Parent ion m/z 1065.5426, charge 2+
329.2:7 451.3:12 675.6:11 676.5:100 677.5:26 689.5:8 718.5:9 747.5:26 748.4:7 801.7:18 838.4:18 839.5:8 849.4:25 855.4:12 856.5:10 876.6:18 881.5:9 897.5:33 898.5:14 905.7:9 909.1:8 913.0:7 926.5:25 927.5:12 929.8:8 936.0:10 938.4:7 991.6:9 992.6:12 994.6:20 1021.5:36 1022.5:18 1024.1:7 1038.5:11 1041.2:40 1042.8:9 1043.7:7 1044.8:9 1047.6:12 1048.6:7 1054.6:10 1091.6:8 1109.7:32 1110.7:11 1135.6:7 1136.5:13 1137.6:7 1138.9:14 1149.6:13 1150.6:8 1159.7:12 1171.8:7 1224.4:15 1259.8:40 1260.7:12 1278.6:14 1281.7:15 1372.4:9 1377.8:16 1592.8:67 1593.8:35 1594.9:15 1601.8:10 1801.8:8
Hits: {"(tmtpro)-ATLQYLN(deam)GDYEVEPGR": "75%", "other": "25%"}
Neutral mass: 2129.071 Da
Interpreted peaks:
329.2,y3
849.4,y7
1021.5,y9
1136.5,y10
718.5,b4
881.5,b5
994.6,b6
1109.7,b7
1281.7,b9
1801.8,b13
1091.6,b7-H2O
1149.6,b8-NH3
1022.5,y9 isotope
1110.7,b7 isotope
1137.6,y10 isotope
1150.6,b8-NH3 isotope

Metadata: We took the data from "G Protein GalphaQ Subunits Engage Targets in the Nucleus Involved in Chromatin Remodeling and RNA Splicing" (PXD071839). Material from Homo sapiens was analysed. Sample conditions: strain: HEK293A; material: cells; extract: streptavidin pulldown of biotinylated proteins; multiplexed conditions: Galphaq(Q209L)-TurboID, Galphaq(wild type)-TurboID, TurboID-CaaX control. Proteins were proteolysed with trypsin. Mass spectrometer Orbitrap Fusion, fragmentation CID. Fragment tolerance: 0.5 m/z.